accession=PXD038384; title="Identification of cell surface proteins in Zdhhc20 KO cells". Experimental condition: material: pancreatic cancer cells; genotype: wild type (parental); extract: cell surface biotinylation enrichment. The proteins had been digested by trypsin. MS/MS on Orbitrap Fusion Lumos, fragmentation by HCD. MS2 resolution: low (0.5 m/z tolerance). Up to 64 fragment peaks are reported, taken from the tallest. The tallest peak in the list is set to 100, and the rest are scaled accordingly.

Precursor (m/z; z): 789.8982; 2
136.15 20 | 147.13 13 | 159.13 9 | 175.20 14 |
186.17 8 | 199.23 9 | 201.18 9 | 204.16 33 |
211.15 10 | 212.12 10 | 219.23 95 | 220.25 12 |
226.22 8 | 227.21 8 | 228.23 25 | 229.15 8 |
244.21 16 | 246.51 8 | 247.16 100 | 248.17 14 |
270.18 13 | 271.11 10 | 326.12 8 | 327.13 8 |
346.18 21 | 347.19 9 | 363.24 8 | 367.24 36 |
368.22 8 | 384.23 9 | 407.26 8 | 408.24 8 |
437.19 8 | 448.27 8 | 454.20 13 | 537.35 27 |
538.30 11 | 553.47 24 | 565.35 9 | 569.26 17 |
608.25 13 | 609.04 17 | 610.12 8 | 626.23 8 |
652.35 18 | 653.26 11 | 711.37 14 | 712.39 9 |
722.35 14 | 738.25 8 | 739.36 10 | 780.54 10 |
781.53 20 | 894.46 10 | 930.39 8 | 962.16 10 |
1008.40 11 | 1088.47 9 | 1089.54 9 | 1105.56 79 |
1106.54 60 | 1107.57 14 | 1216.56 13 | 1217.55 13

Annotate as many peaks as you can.
mz,ion
247.16,b2+
219.23,a2+
1105.56,y10+
1106.54,y10+ 13C
367.24,y3+
204.16,y2+
537.35,y5+
553.47,y10++ or b5-H2O+
346.18,b3+
136.15,imm Y
652.35,y6+
1216.56,y11-NH3+
147.13,y1+
538.30,y5+ 13C
1008.40,y9+
894.46,y8+
780.54,y7+
368.22,y3+ 13C
186.17,y2-H2O+

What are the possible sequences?
FVVQPNNQDGIYGK, high, 99%

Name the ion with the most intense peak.
The ion b2+ gives the peak at m/z 247.16; it corresponds to the first 2 residues (FV), charge 1+.

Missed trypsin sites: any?
None.

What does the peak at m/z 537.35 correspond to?
mz=537.35; ion=y5+; description=the last 5 residues (GIYGK), charge 1+

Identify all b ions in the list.
b2 and b3.